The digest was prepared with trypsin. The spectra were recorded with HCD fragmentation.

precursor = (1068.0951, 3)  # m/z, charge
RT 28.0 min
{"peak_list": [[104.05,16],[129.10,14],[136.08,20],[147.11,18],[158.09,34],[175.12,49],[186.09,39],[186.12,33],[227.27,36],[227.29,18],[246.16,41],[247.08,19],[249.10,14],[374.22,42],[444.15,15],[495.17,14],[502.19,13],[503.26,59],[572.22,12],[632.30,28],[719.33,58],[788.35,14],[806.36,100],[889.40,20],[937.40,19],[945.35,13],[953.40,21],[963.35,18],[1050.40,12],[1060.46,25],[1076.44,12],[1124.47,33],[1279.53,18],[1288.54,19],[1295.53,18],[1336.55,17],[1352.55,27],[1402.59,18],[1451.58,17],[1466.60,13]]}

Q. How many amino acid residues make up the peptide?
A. 33 residues.

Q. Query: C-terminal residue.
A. Residue: arginine (R).

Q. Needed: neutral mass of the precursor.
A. 3201.263 Da; that is (m/z − 1.00728) times 3.

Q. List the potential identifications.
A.
* NASNDGSEGMLGAGTGMDANGGNGNM[Oxidation]SSEEQAR, near certain, 99%

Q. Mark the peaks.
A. 104.05 M immonium, 158.09 a2+, 175.12 y1+, 186.09 b2+, 246.16 y2+, 247.08 int. MD, 374.22 y3+, 502.19 b5+, 503.26 y4+, 632.30 y5+, 719.33 y6+, 788.35 y7-H2O+, 806.36 y7+, 889.40 y8-CH4SO+, 953.40 y8+, 963.35 b10+, 1060.46 y10-CH4SO+, 1076.44 b11+, 1124.47 y10+, 1295.53 y12+, 1352.55 y13+, 1402.59 y14-CH4SO+, 1466.60 y14+